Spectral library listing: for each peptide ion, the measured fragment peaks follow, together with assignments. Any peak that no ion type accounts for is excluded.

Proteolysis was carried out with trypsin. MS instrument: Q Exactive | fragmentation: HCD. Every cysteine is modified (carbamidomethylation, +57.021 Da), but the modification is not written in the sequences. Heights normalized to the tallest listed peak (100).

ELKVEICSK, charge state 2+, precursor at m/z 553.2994
129.102 100 y1-H2O
130.087 8 y1-NH3
133.043 6 immonium C(cam)
147.113 11 y1
201.123 2 VE-CO internal
215.139 25 a2
216.137 4 y2-H2O
225.123 3 b2-H2O
229.118 6 VE internal
234.145 15 y2
242.186 4 LK internal
243.134 3 b2
248.070 4 CS internal
274.122 3 IC internal
341.254 1 LKV internal
342.202 4 VEI internal
353.219 3 b3-H2O
371.228 2 b3
376.166 3 y3-H2O
377.152 1 y3-NH3
385.154 2 EIC-H2O internal
394.175 24 y3
403.165 3 EIC internal
423.724 3 y7-NH3^2
424.224 3 y7-NH3^2 13C
432.236 11 y7^2
452.286 12 b4-H2O
470.297 5 b4
507.261 16 y4
544.295 10 prec-H2O^2
581.330 6 b5-H2O
618.292 8 y5-H2O
636.302 31 y5
694.411 2 b6-H2O
717.361 2 y6-H2O
735.371 32 y6
863.464 12 y7
Estimated confidence: very high

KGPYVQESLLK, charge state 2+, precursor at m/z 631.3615
129.103 100 y1-H2O
130.087 43 y1-NH3
136.076 12 immonium Y
147.113 59 y1
168.113 3 b2-H2O
169.097 3 b2-NH3
186.124 5 b2
242.186 8 y2-H2O
260.197 35 y2
318.146 14 GPY internal
360.190 8 PYV internal
373.280 6 y3
401.709 3 b7^2
417.215 5 GPYV internal
436.218 5 b8-H2O^2
460.315 17 y4
517.313 5 a5
538.804 15 y9^2
545.313 12 b5
589.360 7 y5
622.859 3 prec-NH3^2
700.391 6 y6-NH3
704.329 4 PYVQES internal
717.419 19 y6
802.411 9 b7
816.485 23 y7
871.428 9 b8-H2O
889.446 17 b8
974.535 6 a9
979.545 14 y8
984.521 9 b9-H2O
985.510 5 b9-NH3
1002.524 30 b9
1076.595 15 y9
1115.616 11 b10
1133.621 35 y10
Estimated confidence: very high

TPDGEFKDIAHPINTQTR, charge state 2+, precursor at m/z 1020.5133
175.118 10 y1
314.136 10 b3
500.201 20 b5
829.452 100 y7
863.951 23 y15^2
890.394 17 b8
966.510 52 y8
1003.488 15 b9
1012.000 11 prec-NH3^2
1037.551 41 y9
1150.622 22 y10
1211.569 31 b11
1265.661 27 y11
1393.749 17 y12
Estimated confidence: very high

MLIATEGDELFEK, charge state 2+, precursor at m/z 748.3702
120.081 11 immonium F
129.103 15 y1-H2O
130.086 4 y1-NH3
147.113 10 y1
217.137 100 a2
245.132 58 b2
258.145 7 y2-H2O
276.155 3 y2
302.099 3 EGD internal
358.217 12 b3
423.225 15 y3
536.308 7 y4
665.352 9 y5
837.403 14 y7
966.440 7 y8
1067.490 21 y9
1120.514 6 y10-H2O
1138.528 22 y10
1251.615 10 y11
Estimated confidence: very high

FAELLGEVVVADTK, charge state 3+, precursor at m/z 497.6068
120.081 61 immonium F
129.103 40 y1-H2O
130.087 18 y1-NH3
143.118 9 LG-CO internal
147.113 32 y1
159.077 7 GE-CO internal
171.113 11 LG internal
171.149 39 VV-CO internal
187.071 22 GE internal
191.118 21 a2
199.144 22 VV internal
199.180 6 LL-CO internal
201.088 9 AE internal
209.105 7 y4-NH3^2
215.139 9 EL-CO internal
217.082 5 DT internal
219.113 31 b2
227.175 9 LL internal
230.150 18 y2-H2O
243.134 10 EL internal
248.161 92 y2
286.139 15 GEV internal
300.155 9 LGE internal
314.171 20 AEL internal
320.162 5 a3
345.176 6 y3-H2O
348.156 44 b3
363.187 29 y3
385.208 6 GEVV internal
387.189 13 VADT internal
416.216 17 y4-H2O
427.254 6 AELL internal
434.225 62 y4
461.240 15 b4
515.286 12 y5-H2O
533.293 100 y5
574.321 7 b5
631.348 8 b6
632.362 52 y6
731.428 14 y7
760.383 8 b7
917.495 6 y9
Estimated confidence: very high